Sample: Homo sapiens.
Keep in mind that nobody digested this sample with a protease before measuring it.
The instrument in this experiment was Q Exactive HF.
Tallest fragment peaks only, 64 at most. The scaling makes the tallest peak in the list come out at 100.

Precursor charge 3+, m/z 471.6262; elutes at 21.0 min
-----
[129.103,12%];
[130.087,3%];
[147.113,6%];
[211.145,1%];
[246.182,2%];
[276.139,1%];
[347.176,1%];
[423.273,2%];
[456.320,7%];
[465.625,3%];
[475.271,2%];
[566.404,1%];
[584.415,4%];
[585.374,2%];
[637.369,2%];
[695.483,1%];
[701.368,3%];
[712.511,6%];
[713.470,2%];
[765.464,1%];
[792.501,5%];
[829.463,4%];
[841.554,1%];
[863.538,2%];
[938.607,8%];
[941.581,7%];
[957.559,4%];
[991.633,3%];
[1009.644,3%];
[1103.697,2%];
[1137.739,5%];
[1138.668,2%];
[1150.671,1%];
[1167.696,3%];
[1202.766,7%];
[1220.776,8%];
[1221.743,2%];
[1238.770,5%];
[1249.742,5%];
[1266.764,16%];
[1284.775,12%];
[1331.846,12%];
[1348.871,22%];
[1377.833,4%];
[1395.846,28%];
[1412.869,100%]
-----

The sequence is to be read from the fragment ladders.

Converting the precursor at m/z 471.6262 (3+) to neutral mass gives 1411.857 Da.

y series | from C-terminus | start H2O + H+ (19.018):
y1 147.113: +128.095 = K
y2 246.182: +99.069 = V
y4 456.320: +210.138 = perhaps L/I + P (order unknown)
y5 584.415: +128.095 = K
y6 712.511: +128.096 = K
y7 841.554: +129.043 = E
y8 938.607: +97.053 = P
y9 1009.644: +71.037 = A
y10 1137.739: +128.095 = K
y11 1284.775: +147.036 = M(+15.99)
The last y ion falls 128.09 short of MH+, which corresponds to K

Start at 1.007 (a proton) and follow the b series from the N-terminus:
b2 276.139: +275.132 = perhaps F + Q, or K + M(+15.99) (order unknown)
b4 475.271: +199.132 = perhaps A + K (order unknown)
b6 701.368: +226.097 = perhaps E + P (order unknown)
b7 829.463: +128.095 = K
b8 957.559: +128.096 = K
b10 1167.696: +210.137 = perhaps L/I + P (order unknown)
b11 1266.764: +99.068 = V
Step from the last b ion to MH+ less water: 128.09 = K

Together the steps give KM[Oxidation]KAPEKK[210.137]VK, with each open stretch written as its mass.

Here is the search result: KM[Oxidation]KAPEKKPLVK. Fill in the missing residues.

The gap of 210.137 is PL, calculated 210.137.
The whole peptide comes to 1411.858 Da, against 1411.857 measured.

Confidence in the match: 0.99
What each peak is: 147.113 = y1 | 246.182 = y2 | 456.320 = y4 | 584.415 = y5 | 712.511 = y6 | 841.554 = y7 | 938.607 = y8 | 1009.644 = y9 | 1137.739 = y10 | 1284.775 = y11 | 276.139 = b2 | 475.271 = b4 | 701.368 = b6 | 829.463 = b7 | 957.559 = b8 | 1167.696 = b10 | 1266.764 = b11 | 129.103 = y1-H2O | 130.087 = y1-NH3 | 695.483 = y6-NH3 | 991.633 = y9-H2O | 1220.776 = y11-CH4SO | 637.369 = b6-CH4SO | 765.464 = b7-CH4SO | 1103.697 = b10-CH4SO | 1150.671 = b10-NH3 | 1202.766 = b11-CH4SO | 1249.742 = b11-NH3 | 1238.770 = a11 | 465.625 = parent-H2O³⁺ | 1412.869 = parent | 347.176 = int M[Oxidation]KA